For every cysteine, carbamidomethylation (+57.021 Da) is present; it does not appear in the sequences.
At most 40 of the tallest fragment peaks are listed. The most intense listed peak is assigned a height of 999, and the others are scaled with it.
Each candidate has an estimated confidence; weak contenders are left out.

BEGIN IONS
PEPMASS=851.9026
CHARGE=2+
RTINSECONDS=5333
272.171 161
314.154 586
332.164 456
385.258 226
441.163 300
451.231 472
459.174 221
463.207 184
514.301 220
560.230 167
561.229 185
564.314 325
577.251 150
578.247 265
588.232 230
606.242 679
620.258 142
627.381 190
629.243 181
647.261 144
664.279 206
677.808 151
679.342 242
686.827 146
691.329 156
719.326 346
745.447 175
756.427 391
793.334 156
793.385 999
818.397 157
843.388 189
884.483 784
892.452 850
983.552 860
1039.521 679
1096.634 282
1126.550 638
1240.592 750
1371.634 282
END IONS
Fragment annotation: b3-H2O at 314.154 | b3 at 332.164 | y3 at 451.231 | b4 at 463.207 | y4 at 564.314 | b5 at 577.251 | b6 at 664.279 | y11-NH3²⁺ at 677.808 | y5 at 679.342 | b7-H2O at 793.334 | y6 at 793.385 | parent-NH3²⁺ at 843.388 | y7 at 892.452 | y8 at 1039.521 | y9 at 1126.550 | y10 at 1240.592 | y11 at 1371.634
Assignment: MSIMNSFVNDIFER
Confidence in the match: 0.99
PTMs: none
Formula: C74H115N19O23S2
Precursor error: +3.0 ppm
Matched intensity: 53%
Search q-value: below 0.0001
Order not shown by the fragments: M1-I3, F12-R14

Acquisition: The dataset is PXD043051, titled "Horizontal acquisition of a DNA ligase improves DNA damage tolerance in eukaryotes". Organism of origin: Adineta vaga. The sample: material: whole animal soluble protein extract. The sample was digested using trypsin. Acquisition instrument: timsTOF Pro.